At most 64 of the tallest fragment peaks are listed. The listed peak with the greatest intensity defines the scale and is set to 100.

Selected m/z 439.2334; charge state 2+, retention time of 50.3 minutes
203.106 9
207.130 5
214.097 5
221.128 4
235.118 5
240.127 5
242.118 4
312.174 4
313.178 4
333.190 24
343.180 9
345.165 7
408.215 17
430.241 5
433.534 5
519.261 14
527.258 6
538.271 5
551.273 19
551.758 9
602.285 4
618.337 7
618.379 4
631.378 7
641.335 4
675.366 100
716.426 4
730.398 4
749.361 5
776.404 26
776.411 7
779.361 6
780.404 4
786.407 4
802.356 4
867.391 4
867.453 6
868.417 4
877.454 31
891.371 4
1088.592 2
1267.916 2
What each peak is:
y2 +WK 333.190
y3 +W 519.261
y4 +V 618.337
y5 +G 675.366
y6 +T 776.411
b2 +TT 203.106
b3-H2O 242.118
b5-H2O 527.258
prec 877.454
Best hit: TTGVWWK (very strong)
Formula: C43H60N10O10
Mass error: +3.3 ppm
Precursor neutral mass: 876.452 Da
Residues whose order the peaks leave open: W6-K7

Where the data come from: Sample: Oncorhynchus mykiss. The proteins had been digested by trypsin. Mass spectrometer: TripleTOF 5600.